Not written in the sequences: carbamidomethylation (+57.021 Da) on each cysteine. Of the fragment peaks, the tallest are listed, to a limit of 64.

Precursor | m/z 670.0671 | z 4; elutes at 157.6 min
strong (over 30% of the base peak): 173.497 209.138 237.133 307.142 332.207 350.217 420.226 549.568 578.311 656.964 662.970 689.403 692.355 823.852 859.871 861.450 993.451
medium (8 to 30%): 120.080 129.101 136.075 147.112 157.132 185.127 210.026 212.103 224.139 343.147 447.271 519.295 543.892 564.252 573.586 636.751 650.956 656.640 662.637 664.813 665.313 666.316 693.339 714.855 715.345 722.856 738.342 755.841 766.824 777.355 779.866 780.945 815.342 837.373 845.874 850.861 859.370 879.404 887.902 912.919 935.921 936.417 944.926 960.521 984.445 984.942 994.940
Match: HVIPMNPNTDDLFNAVGDGIVLCK with a calcium ion in place of two protons (+37.947 Da) (unlocalised)
Est. probability: 90%
Protein match: Plastin-2 (Lcp1, Q61233) | Species: Mus musculus
Matched peaks: 147.11 (y1), 307.14 (y2), 420.23 (y3), 519.30 (y4), 689.40 (y6), 861.45 (y8), 960.52 (y9), 779.87 (y14++), 837.37 (y15++), 887.90 (y16++), 944.93 (y17++), 993.45 (y18++), 237.13 (b2), 350.22 (b3), 447.27 (b4), 224.14 (b4++), 578.31 (b5), 692.36 (b6), 636.75 (b11++), 766.82 (b13++), 823.85 (b14++), 859.37 (b15++), 994.94 (b18++), 129.10 (y1-H2O), 935.92 (y17-H2O++), 936.42 (y17-NH3++), 984.45 (y18-H2O++), 984.94 (y18-NH3++), 332.21 (b3-H2O), 815.34 (b14-NH3++), 850.86 (b15-NH3++), 209.14 (a2), 212.10 (internal NP), 120.08 (immonium F), 859.87 (b15++ iso1)

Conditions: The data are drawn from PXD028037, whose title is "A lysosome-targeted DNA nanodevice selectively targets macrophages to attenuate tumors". The sample analysed here came from Mus musculus. Digested with trypsin. The instrument was Orbitrap Fusion Lumos, and the fragmentation method was HCD.